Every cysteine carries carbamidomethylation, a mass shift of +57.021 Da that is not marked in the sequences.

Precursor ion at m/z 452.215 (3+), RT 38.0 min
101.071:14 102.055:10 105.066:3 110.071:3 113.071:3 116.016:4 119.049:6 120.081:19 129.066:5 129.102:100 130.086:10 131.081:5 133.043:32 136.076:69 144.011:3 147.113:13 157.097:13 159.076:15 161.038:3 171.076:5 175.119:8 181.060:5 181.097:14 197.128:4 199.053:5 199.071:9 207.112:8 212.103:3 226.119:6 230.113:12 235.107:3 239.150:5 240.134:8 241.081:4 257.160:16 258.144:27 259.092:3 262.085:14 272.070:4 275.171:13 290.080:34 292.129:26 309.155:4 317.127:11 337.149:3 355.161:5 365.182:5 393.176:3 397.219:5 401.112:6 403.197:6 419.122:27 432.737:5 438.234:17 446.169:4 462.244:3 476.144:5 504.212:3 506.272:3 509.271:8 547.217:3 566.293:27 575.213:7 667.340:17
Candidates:
1) GVCEEITGAYQK (high)
PTMs: only the fixed ones
Chemical formula: C57H91N15O21S
Monoisotopic mass: 1353.6235 Da
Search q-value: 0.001
From protein: Protein AMBP (Ambp, Q07456)
Position in protein: 88-99
Neutral mass: 1353.623 Da
What each peak is: 101.071 (imm. Q), 102.055 (imm. E), 129.066 (internal-GA), 129.102 (a2), 130.086 (y1-NH3), 131.081 (internal-TG-CO), 133.043 (imm. C(cam)), 136.076 (imm. Y), 147.113 (y1), 157.097 (b2), 159.076 (internal-TG), 207.112 (internal-AY-CO), 212.103 (internal-TGA-H2O), 230.113 (internal-TGA), 235.107 (internal-AY), 241.081 (internal-EE-H2O), 257.160 (y2-H2O), 258.144 (y2-NH3), 259.092 (internal-EE), 262.085 (internal-CE-CO), 272.070 (internal-CE-H2O), 275.171 (y2), 290.080 (internal-CE), 292.129 (internal-YQ), 317.127 (b3), 393.176 (internal-TGAY), 401.112 (internal-CEE-H2O), 419.122 (internal-CEE), 438.234 (y3), 446.169 (b4), 509.271 (y4), 547.217 (a5), 566.293 (y5), 575.213 (b5), 667.340 (y6)

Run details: The origin of the sample is Mus musculus. Sample details: strain: CD1; material: plasma; extract: heparin-bound fraction; health: normal pancreas. Proteolysis: trypsin. For these measurements the instrument was Q Exactive.